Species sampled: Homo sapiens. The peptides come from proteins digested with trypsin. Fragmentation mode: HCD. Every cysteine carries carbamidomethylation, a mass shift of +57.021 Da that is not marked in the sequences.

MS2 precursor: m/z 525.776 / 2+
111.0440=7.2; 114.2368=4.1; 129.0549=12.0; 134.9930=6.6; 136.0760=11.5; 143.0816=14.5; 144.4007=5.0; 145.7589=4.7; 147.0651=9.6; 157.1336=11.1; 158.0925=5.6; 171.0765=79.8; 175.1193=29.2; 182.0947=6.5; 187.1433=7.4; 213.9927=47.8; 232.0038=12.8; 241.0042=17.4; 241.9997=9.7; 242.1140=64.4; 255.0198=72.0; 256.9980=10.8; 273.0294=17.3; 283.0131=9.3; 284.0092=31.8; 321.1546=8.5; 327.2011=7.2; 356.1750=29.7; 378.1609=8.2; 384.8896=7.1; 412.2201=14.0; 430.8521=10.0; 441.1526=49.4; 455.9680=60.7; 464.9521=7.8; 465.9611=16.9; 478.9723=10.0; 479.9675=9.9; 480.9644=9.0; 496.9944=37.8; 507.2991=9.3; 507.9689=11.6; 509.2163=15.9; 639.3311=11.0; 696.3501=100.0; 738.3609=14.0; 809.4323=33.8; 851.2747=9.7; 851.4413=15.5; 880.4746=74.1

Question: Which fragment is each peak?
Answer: 696.3501 [y(6)], 171.0765 [b(1)], 880.4746 [y(8)], 242.1140 [b(2)], 809.4323 [y(7)], 175.1193 [y(1)], 509.2163 [y(4)-NH3], 143.0816 [a(1)], 412.2201 [b(4)], 136.0760 [Imm-Y], 639.3311 [y(5)], 507.2991 [b(5)-H2O], 321.1546 [y(2)-NH3], 327.2011 [a(3)], 158.0925 [y(1)-NH3]

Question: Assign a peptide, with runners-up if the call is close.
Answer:
1. [Acetyl]-QAIGLMGYR 99%

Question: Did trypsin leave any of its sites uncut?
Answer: Missed cleavages: none.